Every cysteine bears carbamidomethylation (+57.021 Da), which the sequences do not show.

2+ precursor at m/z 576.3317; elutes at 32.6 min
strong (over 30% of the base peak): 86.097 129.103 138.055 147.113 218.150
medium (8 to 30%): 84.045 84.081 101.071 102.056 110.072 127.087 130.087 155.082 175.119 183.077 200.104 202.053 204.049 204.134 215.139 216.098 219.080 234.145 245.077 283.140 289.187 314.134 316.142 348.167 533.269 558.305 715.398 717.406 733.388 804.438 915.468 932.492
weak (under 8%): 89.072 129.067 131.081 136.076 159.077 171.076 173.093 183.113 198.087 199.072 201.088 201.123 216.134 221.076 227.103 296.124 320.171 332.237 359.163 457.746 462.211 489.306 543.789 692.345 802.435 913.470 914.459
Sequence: AQQHVQLISK (90%)
Mods: none | Elemental formula: C50H86N16O15 | Calculated mass: 1150.6459 Da | Mass error: +2.6 ppm | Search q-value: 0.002 | Measured neutral mass: 1150.649 Da | Order taken from the database: A1-Q2, Q3-Q6
Fragment annotation: 84.05 [Q-NH3 immonium]; 84.08 [K-NH3 immonium]; 86.10 [L/I immonium]; 101.07 [Q immonium]; 110.07 [H immonium]; 129.10 [y1-H2O+]; 130.09 [y1-NH3+]; 147.11 [y1+]; 183.08 [b2-NH3+]; 200.10 [b2+]; 216.13 [y2-H2O+]; 234.15 [y2+]; 692.35 [b6+]

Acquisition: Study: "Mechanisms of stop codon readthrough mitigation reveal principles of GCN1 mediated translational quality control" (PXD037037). Organisms in this study: Caenorhabditis elegans and Homo sapiens. enzyme=trypsin. Fragmentation: HCD; instrument: Q Exactive HF.